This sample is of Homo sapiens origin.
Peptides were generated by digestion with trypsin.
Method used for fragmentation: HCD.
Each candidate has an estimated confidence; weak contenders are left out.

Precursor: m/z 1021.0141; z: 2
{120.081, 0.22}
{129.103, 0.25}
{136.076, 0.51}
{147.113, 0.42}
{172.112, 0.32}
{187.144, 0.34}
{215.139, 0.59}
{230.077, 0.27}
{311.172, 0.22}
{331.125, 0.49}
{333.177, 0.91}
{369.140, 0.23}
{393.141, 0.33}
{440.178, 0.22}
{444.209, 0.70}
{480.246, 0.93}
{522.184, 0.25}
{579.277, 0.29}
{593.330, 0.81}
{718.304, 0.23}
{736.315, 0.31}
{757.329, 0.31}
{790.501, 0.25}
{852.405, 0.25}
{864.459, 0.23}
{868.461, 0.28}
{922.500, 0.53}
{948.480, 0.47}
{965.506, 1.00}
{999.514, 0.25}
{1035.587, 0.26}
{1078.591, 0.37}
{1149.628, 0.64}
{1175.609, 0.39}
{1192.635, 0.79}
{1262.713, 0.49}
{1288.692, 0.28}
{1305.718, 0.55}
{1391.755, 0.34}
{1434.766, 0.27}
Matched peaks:
y1	147.113
y3	333.177
y4	480.246
y5	593.330
y7	864.459
y8	965.506
y9	1078.591
y10	1192.635
y11	1305.718
y12	1434.766
b2	215.139
b4	444.209
b6	736.315
y1-H2O	129.103
y8-NH3	948.480
y10-NH3	1175.609
y11-NH3	1288.692
b3-H2O	311.172
b6-H2O	718.304
a2	187.144
internal-ND	230.077
internal-TND	331.125
internal-NDY	393.141
internal-NDYE	522.184
F immonium	120.081
Y immonium	136.076
Proposed sequence: LTNDYELNITN(+0.98)RLFGEK (0.50) / LTNDYELNITNR(+0.98)LFGEK (0.45)
These differ only in where the modification sits.
Protein match: Serpin B13 (SERPINB13, Q9UIV8); Location: 96-112; Species: Homo sapiens; Neutral mass: 2040.014 Da